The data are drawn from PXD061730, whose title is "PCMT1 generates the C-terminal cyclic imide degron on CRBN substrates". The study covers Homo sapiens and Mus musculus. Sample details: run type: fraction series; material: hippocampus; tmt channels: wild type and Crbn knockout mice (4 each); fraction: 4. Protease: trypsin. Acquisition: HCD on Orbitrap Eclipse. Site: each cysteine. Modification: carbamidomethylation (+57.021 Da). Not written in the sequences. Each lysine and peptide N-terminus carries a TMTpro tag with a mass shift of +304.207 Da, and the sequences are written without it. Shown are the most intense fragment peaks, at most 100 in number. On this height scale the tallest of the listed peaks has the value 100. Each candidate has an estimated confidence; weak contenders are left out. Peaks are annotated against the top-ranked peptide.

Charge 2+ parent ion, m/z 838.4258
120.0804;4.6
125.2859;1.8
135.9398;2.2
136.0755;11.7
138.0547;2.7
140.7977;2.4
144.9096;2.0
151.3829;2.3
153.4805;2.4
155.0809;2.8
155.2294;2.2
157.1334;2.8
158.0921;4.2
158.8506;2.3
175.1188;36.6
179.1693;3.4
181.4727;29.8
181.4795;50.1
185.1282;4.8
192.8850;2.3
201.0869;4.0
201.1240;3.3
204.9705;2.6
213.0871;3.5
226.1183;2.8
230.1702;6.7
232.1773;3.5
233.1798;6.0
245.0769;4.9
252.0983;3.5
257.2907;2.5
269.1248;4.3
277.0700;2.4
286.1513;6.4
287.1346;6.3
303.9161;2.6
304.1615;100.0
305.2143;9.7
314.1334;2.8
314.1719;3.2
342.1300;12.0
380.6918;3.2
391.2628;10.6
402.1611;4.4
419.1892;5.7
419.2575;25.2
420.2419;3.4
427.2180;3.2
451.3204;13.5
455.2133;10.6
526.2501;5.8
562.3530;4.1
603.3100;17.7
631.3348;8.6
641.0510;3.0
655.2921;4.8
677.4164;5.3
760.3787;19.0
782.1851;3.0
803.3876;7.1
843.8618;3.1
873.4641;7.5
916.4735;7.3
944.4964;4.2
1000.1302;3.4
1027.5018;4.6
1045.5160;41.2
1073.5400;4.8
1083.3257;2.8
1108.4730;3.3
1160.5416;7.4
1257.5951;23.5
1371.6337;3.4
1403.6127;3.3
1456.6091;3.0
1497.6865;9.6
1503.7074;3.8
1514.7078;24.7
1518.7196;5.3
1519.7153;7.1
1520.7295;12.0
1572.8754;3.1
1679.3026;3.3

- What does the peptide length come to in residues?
  The peptide has 12 residues.

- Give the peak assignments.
  157.1334 is LA-CO internal, 158.0921 is y1-NH3+, 175.1188 is y1+, 185.1282 is LA internal, 201.0869 is AE internal, 213.0871 is PD internal, 245.0769 is DE internal, 286.1513 is y2-H2O+, 287.1346 is y2-NH3+, 304.1615 is y2+, 305.2143 is intact tag, 314.1719 is ELA internal, 342.1300 is PDE internal, 391.2628 is a1+, 402.1611 is y3-NH3+, 419.1892 is y3+, 419.2575 is b1+, 455.2133 is PDEL internal, 526.2501 is PDELA internal, 603.3100 is y5+, 631.3348 is b3+, 655.2921 is PDELAE internal, 760.3787 is b4+, 803.3876 is y7+, 873.4641 is b5+, 916.4735 is y8+, 944.4964 is b6+, 1027.5018 is y9-H2O+, 1045.5160 is y9+, 1073.5400 is b7+, 1160.5416 is y10+, 1257.5951 is y11+

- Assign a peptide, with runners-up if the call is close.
  NPDELAEALDER (prob. 99%)

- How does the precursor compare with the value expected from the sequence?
  m/z calculated: 838.4265. Resulting error: -0.9 ppm.

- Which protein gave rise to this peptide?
  PDZ domain-containing protein GIPC1 (GIPC1, O14908, Homo sapiens), residues 296 to 307 (other genes whose proteins hold it: 1).

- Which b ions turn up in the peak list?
  b1, b3, b4, b5, b6 and b7.

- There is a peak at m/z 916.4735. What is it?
  m/z 916.4735 represents y8+, namely the last 8 residues (LAEALDER), charge 1+.